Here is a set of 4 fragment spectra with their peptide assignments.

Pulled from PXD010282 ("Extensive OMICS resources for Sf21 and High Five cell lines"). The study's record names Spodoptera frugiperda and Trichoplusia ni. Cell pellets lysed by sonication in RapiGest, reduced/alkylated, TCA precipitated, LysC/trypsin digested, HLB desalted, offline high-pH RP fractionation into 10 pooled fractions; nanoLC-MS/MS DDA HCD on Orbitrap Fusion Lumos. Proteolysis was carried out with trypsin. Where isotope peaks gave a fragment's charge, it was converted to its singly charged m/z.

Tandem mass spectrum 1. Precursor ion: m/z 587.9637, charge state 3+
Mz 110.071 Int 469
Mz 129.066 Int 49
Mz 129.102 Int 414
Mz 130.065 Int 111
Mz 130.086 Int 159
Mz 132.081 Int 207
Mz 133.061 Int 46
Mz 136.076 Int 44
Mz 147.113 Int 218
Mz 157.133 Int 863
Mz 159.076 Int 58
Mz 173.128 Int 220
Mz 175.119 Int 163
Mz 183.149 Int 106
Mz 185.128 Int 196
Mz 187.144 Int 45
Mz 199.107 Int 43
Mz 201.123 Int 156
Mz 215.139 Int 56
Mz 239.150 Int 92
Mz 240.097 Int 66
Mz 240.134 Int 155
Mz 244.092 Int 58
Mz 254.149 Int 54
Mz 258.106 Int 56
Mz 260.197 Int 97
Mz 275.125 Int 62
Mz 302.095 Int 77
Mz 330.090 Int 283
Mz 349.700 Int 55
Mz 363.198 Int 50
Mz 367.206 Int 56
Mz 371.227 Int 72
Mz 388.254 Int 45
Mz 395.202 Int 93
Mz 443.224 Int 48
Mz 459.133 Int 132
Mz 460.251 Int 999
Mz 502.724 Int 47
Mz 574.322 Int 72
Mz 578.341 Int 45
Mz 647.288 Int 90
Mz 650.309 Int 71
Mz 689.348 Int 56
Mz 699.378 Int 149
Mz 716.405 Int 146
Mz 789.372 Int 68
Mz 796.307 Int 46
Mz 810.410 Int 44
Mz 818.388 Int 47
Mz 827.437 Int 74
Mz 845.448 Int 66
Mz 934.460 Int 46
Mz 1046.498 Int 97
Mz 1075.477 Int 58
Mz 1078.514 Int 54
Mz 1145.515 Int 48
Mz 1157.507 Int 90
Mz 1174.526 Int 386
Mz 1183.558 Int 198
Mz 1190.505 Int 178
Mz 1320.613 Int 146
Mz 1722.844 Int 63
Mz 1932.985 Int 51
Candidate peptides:
1. ALSAVHHDLEDADQIK (confidence 99%)
Annotation:
Mz 110.071 Int 469 = imm(H)
Mz 129.066 Int 49 = none
Mz 129.102 Int 414 = y1-H2O
Mz 130.065 Int 111 = none
Mz 130.086 Int 159 = y1-NH3
Mz 132.081 Int 207 = none
Mz 133.061 Int 46 = none
Mz 136.076 Int 44 = none
Mz 147.113 Int 218 = y1
Mz 157.133 Int 863 = a2
Mz 159.076 Int 58 = none
Mz 173.128 Int 220 = none
Mz 175.119 Int 163 = none
Mz 183.149 Int 106 = none
Mz 185.128 Int 196 = b2
Mz 187.144 Int 45 = none
Mz 199.107 Int 43 = none
Mz 201.123 Int 156 = none
Mz 215.139 Int 56 = none
Mz 239.150 Int 92 = none
Mz 240.097 Int 66 = none
Mz 240.134 Int 155 = none
Mz 244.092 Int 58 = none
Mz 254.149 Int 54 = b3-H2O
Mz 258.106 Int 56 = none
Mz 260.197 Int 97 = y2
Mz 275.125 Int 62 = none
Mz 302.095 Int 77 = none
Mz 330.090 Int 283 = none
Mz 349.700 Int 55 = none
Mz 363.198 Int 50 = none
Mz 367.206 Int 56 = none
Mz 371.227 Int 72 = y3-NH3
Mz 388.254 Int 45 = y3
Mz 395.202 Int 93 = SAVH internal
Mz 443.224 Int 48 = none
Mz 459.133 Int 132 = none
Mz 460.251 Int 999 = none
Mz 502.724 Int 47 = none
Mz 574.322 Int 72 = y5
Mz 578.341 Int 45 = none
Mz 647.288 Int 90 = none
Mz 650.309 Int 71 = none
Mz 689.348 Int 56 = y6
Mz 699.378 Int 149 = none
Mz 716.405 Int 146 = none
Mz 789.372 Int 68 = none
Mz 796.307 Int 46 = none
Mz 810.410 Int 44 = none
Mz 818.388 Int 47 = y7
Mz 827.437 Int 74 = none
Mz 845.448 Int 66 = none
Mz 934.460 Int 46 = none
Mz 1046.498 Int 97 = y9
Mz 1075.477 Int 58 = none
Mz 1078.514 Int 54 = none
Mz 1145.515 Int 48 = none
Mz 1157.507 Int 90 = none
Mz 1174.526 Int 386 = none
Mz 1183.558 Int 198 = y10
Mz 1190.505 Int 178 = none
Mz 1320.613 Int 146 = y11
Mz 1722.844 Int 63 = none
Mz 1932.985 Int 51 = none

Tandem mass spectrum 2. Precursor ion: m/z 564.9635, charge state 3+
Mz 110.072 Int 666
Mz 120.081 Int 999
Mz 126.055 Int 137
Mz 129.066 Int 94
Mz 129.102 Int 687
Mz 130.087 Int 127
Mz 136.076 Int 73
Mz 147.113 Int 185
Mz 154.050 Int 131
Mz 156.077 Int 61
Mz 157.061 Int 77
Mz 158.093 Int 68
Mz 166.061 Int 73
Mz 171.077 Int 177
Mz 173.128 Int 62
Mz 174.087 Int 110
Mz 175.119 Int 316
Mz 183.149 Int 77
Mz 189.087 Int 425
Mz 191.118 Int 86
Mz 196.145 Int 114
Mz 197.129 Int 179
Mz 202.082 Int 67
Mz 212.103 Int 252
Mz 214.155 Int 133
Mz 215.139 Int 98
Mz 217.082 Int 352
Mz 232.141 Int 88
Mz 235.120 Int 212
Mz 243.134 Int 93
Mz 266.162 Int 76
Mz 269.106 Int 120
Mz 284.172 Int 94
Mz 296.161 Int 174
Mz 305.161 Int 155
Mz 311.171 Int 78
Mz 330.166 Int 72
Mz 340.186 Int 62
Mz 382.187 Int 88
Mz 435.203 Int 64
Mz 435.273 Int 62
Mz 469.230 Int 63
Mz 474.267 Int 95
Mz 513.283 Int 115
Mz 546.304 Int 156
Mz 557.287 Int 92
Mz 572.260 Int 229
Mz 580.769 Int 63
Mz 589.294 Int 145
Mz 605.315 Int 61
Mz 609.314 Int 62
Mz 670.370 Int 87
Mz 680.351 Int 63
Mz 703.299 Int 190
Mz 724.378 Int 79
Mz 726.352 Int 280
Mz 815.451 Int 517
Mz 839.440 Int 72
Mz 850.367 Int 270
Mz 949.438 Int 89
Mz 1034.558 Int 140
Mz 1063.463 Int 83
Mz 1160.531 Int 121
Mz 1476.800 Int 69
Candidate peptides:
1. SESEILHNILAAMHK (confidence 90%)
Annotation:
Mz 110.072 Int 666 = imm(H)
Mz 120.081 Int 999 = none
Mz 126.055 Int 137 = none
Mz 129.066 Int 94 = none
Mz 129.102 Int 687 = y1-H2O
Mz 130.087 Int 127 = y1-NH3
Mz 136.076 Int 73 = none
Mz 147.113 Int 185 = y1
Mz 154.050 Int 131 = none
Mz 156.077 Int 61 = none
Mz 157.061 Int 77 = none
Mz 158.093 Int 68 = none
Mz 166.061 Int 73 = none
Mz 171.077 Int 177 = none
Mz 173.128 Int 62 = none
Mz 174.087 Int 110 = none
Mz 175.119 Int 316 = none
Mz 183.149 Int 77 = none
Mz 189.087 Int 425 = a2
Mz 191.118 Int 86 = none
Mz 196.145 Int 114 = none
Mz 197.129 Int 179 = none
Mz 202.082 Int 67 = none
Mz 212.103 Int 252 = none
Mz 214.155 Int 133 = none
Mz 215.139 Int 98 = none
Mz 217.082 Int 352 = b2
Mz 232.141 Int 88 = none
Mz 235.120 Int 212 = none
Mz 243.134 Int 93 = none
Mz 266.162 Int 76 = y2-H2O
Mz 269.106 Int 120 = none
Mz 284.172 Int 94 = y2
Mz 296.161 Int 174 = none
Mz 305.161 Int 155 = none
Mz 311.171 Int 78 = none
Mz 330.166 Int 72 = SEI internal
Mz 340.186 Int 62 = none
Mz 382.187 Int 88 = none
Mz 435.203 Int 64 = none
Mz 435.273 Int 62 = none
Mz 469.230 Int 63 = none
Mz 474.267 Int 95 = none
Mz 513.283 Int 115 = none
Mz 546.304 Int 156 = none
Mz 557.287 Int 92 = y5
Mz 572.260 Int 229 = none
Mz 580.769 Int 63 = none
Mz 589.294 Int 145 = none
Mz 605.315 Int 61 = none
Mz 609.314 Int 62 = none
Mz 670.370 Int 87 = y6
Mz 680.351 Int 63 = none
Mz 703.299 Int 190 = none
Mz 724.378 Int 79 = none
Mz 726.352 Int 280 = none
Mz 815.451 Int 517 = none
Mz 839.440 Int 72 = none
Mz 850.367 Int 270 = none
Mz 949.438 Int 89 = none
Mz 1034.558 Int 140 = y9
Mz 1063.463 Int 83 = none
Mz 1160.531 Int 121 = none
Mz 1476.800 Int 69 = y13

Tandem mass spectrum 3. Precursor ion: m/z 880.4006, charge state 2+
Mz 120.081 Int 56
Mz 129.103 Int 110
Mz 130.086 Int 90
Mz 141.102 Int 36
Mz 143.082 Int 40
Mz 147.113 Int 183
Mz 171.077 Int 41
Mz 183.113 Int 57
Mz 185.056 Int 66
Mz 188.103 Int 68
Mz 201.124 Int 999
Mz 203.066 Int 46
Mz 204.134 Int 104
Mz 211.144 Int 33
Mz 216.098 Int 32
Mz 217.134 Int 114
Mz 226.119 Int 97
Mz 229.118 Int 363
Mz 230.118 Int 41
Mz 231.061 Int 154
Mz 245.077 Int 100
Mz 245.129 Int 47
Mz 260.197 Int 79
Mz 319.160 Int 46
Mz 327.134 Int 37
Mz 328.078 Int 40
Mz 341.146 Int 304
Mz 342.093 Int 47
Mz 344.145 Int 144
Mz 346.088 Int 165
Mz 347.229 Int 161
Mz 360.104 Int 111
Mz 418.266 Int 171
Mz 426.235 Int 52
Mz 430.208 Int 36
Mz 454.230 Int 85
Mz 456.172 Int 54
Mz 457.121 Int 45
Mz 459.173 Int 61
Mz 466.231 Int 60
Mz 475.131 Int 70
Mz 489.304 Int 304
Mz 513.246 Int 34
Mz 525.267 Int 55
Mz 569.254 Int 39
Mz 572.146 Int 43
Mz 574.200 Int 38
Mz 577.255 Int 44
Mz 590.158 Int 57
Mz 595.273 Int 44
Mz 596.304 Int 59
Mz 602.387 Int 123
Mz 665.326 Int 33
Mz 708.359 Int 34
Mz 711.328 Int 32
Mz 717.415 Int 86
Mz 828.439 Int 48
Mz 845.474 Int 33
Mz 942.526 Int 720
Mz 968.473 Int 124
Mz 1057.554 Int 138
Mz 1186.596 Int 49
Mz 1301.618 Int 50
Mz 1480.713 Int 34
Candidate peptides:
1. DLDDDEDPQDIAASIK (confidence 99%)
Annotation:
Mz 120.081 Int 56 = none
Mz 129.103 Int 110 = y1-H2O
Mz 130.086 Int 90 = y1-NH3
Mz 141.102 Int 36 = none
Mz 143.082 Int 40 = AA internal
Mz 147.113 Int 183 = y1
Mz 171.077 Int 41 = none
Mz 183.113 Int 57 = none
Mz 185.056 Int 66 = none
Mz 188.103 Int 68 = none
Mz 201.124 Int 999 = a2
Mz 203.066 Int 46 = DD-CO internal
Mz 204.134 Int 104 = none
Mz 211.144 Int 33 = none
Mz 216.098 Int 32 = none
Mz 217.134 Int 114 = none
Mz 226.119 Int 97 = PQ internal
Mz 229.118 Int 363 = b2
Mz 230.118 Int 41 = none
Mz 231.061 Int 154 = DD internal
Mz 245.077 Int 100 = DE internal
Mz 245.129 Int 47 = none
Mz 260.197 Int 79 = y2
Mz 319.160 Int 46 = none
Mz 327.134 Int 37 = none
Mz 328.078 Int 40 = none
Mz 341.146 Int 304 = DPQ internal
Mz 342.093 Int 47 = DDE-H2O internal
Mz 344.145 Int 144 = b3
Mz 346.088 Int 165 = DDD internal
Mz 347.229 Int 161 = y3
Mz 360.104 Int 111 = DDE internal
Mz 418.266 Int 171 = y4
Mz 426.235 Int 52 = none
Mz 430.208 Int 36 = none
Mz 454.230 Int 85 = PQDI internal
Mz 456.172 Int 54 = DPQD internal
Mz 457.121 Int 45 = none
Mz 459.173 Int 61 = b4
Mz 466.231 Int 60 = none
Mz 475.131 Int 70 = DDDE internal
Mz 489.304 Int 304 = y5
Mz 513.246 Int 34 = none
Mz 525.267 Int 55 = PQDIA internal
Mz 569.254 Int 39 = none
Mz 572.146 Int 43 = none
Mz 574.200 Int 38 = b5
Mz 577.255 Int 44 = none
Mz 590.158 Int 57 = none
Mz 595.273 Int 44 = none
Mz 596.304 Int 59 = PQDIAA internal
Mz 602.387 Int 123 = y6
Mz 665.326 Int 33 = none
Mz 708.359 Int 34 = none
Mz 711.328 Int 32 = none
Mz 717.415 Int 86 = y7
Mz 828.439 Int 48 = y8-NH3
Mz 845.474 Int 33 = y8
Mz 942.526 Int 720 = y9
Mz 968.473 Int 124 = none
Mz 1057.554 Int 138 = y10
Mz 1186.596 Int 49 = y11
Mz 1301.618 Int 50 = y12
Mz 1480.713 Int 34 = none

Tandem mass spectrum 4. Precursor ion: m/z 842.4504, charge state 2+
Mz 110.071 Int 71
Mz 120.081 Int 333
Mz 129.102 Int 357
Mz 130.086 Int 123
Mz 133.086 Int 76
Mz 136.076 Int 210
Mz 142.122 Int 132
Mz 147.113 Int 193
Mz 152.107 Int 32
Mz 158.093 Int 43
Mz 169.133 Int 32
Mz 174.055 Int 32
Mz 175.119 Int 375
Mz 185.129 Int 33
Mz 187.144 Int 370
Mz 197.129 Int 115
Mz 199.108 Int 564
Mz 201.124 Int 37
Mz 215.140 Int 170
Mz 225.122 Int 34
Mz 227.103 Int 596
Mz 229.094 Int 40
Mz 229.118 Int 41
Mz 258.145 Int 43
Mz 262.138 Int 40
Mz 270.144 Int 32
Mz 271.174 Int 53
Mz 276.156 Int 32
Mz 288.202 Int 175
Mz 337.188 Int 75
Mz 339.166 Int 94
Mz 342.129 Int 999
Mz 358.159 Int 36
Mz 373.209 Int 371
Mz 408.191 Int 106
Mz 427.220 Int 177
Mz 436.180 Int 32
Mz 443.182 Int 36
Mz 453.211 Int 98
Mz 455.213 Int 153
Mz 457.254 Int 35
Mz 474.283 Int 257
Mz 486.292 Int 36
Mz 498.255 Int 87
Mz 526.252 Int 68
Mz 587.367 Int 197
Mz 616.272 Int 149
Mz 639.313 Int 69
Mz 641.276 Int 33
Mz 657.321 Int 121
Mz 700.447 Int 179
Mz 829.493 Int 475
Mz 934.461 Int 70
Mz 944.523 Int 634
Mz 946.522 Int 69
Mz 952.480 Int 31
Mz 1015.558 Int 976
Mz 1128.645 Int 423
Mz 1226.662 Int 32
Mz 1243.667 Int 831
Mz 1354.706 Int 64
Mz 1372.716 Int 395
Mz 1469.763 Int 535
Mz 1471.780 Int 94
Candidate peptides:
1. ITPEDLADELLWLR (confidence 99%)
Annotation:
Mz 110.071 Int 71 = none
Mz 120.081 Int 333 = none
Mz 129.102 Int 357 = none
Mz 130.086 Int 123 = none
Mz 133.086 Int 76 = none
Mz 136.076 Int 210 = none
Mz 142.122 Int 132 = none
Mz 147.113 Int 193 = none
Mz 152.107 Int 32 = none
Mz 158.093 Int 43 = y1-NH3
Mz 169.133 Int 32 = none
Mz 174.055 Int 32 = none
Mz 175.119 Int 375 = y1
Mz 185.129 Int 33 = LA internal
Mz 187.144 Int 370 = a2
Mz 197.129 Int 115 = b2-H2O
Mz 199.108 Int 564 = TP internal
Mz 201.124 Int 37 = DL-CO internal
Mz 215.140 Int 170 = b2
Mz 225.122 Int 34 = none
Mz 227.103 Int 596 = PE internal
Mz 229.094 Int 40 = none
Mz 229.118 Int 41 = DL internal
Mz 258.145 Int 43 = none
Mz 262.138 Int 40 = none
Mz 270.144 Int 32 = none
Mz 271.174 Int 53 = y2-NH3
Mz 276.156 Int 32 = none
Mz 288.202 Int 175 = y2
Mz 337.188 Int 75 = none
Mz 339.166 Int 94 = none
Mz 342.129 Int 999 = PED internal
Mz 358.159 Int 36 = EDL internal
Mz 373.209 Int 371 = none
Mz 408.191 Int 106 = none
Mz 427.220 Int 177 = none
Mz 436.180 Int 32 = none
Mz 443.182 Int 36 = none
Mz 453.211 Int 98 = none
Mz 455.213 Int 153 = PEDL internal
Mz 457.254 Int 35 = y3-NH3
Mz 474.283 Int 257 = y3
Mz 486.292 Int 36 = none
Mz 498.255 Int 87 = none
Mz 526.252 Int 68 = PEDLA internal
Mz 587.367 Int 197 = y4
Mz 616.272 Int 149 = none
Mz 639.313 Int 69 = none
Mz 641.276 Int 33 = PEDLAD internal
Mz 657.321 Int 121 = none
Mz 700.447 Int 179 = y5
Mz 829.493 Int 475 = y6
Mz 934.461 Int 70 = none
Mz 944.523 Int 634 = y7
Mz 946.522 Int 69 = none
Mz 952.480 Int 31 = none
Mz 1015.558 Int 976 = y8
Mz 1128.645 Int 423 = y9
Mz 1226.662 Int 32 = none
Mz 1243.667 Int 831 = y10
Mz 1354.706 Int 64 = y11-H2O
Mz 1372.716 Int 395 = y11
Mz 1469.763 Int 535 = y12
Mz 1471.780 Int 94 = none